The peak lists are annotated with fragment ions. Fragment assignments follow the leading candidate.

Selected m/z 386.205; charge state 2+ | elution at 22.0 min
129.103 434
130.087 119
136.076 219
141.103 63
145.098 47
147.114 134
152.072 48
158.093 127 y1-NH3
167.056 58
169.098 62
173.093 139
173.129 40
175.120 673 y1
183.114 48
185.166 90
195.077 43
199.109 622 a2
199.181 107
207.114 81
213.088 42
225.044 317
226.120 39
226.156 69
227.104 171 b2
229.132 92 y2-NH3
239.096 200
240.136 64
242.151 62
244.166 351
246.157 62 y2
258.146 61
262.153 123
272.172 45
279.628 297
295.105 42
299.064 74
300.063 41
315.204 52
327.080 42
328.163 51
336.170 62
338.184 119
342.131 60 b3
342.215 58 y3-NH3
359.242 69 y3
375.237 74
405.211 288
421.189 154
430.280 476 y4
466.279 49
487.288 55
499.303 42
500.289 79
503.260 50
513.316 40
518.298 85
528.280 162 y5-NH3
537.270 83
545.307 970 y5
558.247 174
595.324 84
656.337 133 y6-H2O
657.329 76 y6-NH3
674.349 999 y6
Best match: PEDALAR, 99%
Bonds covered: 6 of 6
Protein's organism: Homo sapiens
Observed mass: 770.395 Da
Cleavage: one end was not made by the enzyme
Residues whose order the peaks leave open: none

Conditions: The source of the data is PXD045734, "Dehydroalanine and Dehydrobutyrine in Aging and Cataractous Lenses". Sample organism: Homo sapiens. Lens regions homogenized and split into water-soluble, urea-soluble and urea-insoluble fractions; reduced, alkylated, trypsin-digested, STAGE-tip cleaned; nanoLC C18 90-min gradient, Q Exactive Plus, data-dependent HCD MS/MS. The sample: material: lens fiber cells; extract: urea-insoluble fraction; lens region: inner nucleus. Cleavage enzyme: trypsin. The peptide ions were fragmented by HCD.